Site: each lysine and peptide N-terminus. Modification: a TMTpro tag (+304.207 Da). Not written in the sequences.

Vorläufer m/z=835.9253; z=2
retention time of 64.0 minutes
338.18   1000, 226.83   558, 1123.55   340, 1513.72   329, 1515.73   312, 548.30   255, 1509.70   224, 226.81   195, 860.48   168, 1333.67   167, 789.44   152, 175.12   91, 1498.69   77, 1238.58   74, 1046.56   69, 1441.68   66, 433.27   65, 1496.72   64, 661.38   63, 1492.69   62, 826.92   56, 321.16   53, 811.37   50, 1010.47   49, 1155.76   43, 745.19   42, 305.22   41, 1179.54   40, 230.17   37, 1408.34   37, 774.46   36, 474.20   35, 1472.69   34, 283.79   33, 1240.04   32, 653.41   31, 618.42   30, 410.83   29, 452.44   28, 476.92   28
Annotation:
ion	m/z
y1 +R	175.12
y2 +Y	338.18
y6	811.37
y8 +QA	1010.47
y9 +I	1123.55
y10 +D	1238.58
b1 +Q	433.27
b2 +D	548.30
b3 +I	661.38
b4 +Q	789.44
b5 +A	860.48
b6 +W	1046.56
b9 +TAD	1333.67
b10 +Y	1496.72
y2-NH3	321.16
p-H2O 2+	826.92
WTAD internal	474.20
tag ion	305.22
Match: QDIQAWTADYR
How sure: 99%
Modified residues: only the fixed ones
Formula: C68[13C]7H112N18[15N]2O23
Calculated monoisotopic mass: 1669.8385 Da
Precursor error: -1.5 ppm
Intensity explained: 55%
Bond coverage: 8 of 10
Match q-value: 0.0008

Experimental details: Protease for the digest: trypsin. The mass spectrometer used for acquisition was Orbitrap Fusion Lumos.